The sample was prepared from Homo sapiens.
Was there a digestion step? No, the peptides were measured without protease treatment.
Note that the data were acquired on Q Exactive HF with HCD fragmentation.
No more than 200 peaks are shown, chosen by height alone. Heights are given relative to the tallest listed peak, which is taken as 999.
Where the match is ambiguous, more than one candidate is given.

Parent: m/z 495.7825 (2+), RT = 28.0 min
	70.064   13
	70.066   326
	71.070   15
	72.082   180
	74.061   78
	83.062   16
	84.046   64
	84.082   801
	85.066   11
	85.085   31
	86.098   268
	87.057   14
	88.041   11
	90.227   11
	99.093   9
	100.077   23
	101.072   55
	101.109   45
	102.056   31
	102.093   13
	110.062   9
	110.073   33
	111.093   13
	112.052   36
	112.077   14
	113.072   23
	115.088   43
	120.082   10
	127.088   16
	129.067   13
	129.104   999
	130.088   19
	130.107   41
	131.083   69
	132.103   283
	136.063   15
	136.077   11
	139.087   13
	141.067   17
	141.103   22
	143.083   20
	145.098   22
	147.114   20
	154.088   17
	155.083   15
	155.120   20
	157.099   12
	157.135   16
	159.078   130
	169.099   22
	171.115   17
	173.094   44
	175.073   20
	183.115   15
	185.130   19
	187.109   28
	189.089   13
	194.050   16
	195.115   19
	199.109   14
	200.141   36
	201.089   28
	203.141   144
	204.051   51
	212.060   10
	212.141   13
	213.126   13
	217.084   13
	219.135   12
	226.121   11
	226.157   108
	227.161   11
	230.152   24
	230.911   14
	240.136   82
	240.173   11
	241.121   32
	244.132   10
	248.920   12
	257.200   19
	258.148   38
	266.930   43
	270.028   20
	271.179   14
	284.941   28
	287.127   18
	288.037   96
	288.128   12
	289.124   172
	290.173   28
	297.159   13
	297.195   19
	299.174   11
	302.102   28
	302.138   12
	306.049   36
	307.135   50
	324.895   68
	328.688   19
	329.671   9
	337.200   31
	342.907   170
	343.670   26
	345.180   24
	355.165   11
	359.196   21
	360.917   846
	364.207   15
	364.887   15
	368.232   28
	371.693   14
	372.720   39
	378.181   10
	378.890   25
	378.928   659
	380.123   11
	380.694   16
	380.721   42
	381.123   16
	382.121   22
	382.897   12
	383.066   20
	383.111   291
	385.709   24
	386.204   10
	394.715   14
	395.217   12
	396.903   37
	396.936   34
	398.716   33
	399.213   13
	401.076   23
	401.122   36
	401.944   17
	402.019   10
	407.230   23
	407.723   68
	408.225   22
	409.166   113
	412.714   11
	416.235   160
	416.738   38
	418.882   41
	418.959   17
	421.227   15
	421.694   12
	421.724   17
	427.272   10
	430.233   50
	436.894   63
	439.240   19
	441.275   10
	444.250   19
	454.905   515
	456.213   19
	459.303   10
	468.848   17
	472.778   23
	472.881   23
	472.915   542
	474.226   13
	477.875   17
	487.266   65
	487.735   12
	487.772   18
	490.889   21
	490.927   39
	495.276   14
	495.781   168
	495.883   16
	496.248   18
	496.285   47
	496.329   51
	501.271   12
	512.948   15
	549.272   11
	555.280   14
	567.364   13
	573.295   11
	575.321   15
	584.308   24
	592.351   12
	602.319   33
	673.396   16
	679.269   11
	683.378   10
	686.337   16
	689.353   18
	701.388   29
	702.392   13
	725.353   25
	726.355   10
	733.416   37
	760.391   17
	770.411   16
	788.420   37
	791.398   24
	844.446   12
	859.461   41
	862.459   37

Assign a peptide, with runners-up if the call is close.
KETKDVSAL (secure)

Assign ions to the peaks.
72.08  Imm-V
74.06  Imm-T
84.05  Imm-E-18
84.08  Imm-K-17
85.09  Imm-K-17 iso1
86.10  Imm-L/I
88.04  Imm-D
101.11  a1
102.06  Imm-E
132.10  y1
185.13  y2-18
203.14  y2
230.15  a2
240.14  b2-18
241.12  b2-17
258.15  b2
290.17  y3
359.20  b3
385.71  b7-18(2+)
386.20  b7-17(2+)
394.72  b7(2+)
395.22  b7(2+) iso1
421.23  b8-18(2+)
421.72  b8-17(2+)
430.23  b8(2+)
487.27  prec-17(2+)
487.77  prec-17(2+) iso1
495.78  prec(2+)
496.29  prec(2+) iso1
584.31  b5-18
602.32  b5
673.40  a6
683.38  b6-18
701.39  b6
702.39  b6 iso1
733.42  y7
770.41  b7-18
788.42  b7
844.45  y8-18
859.46  b8
862.46  y8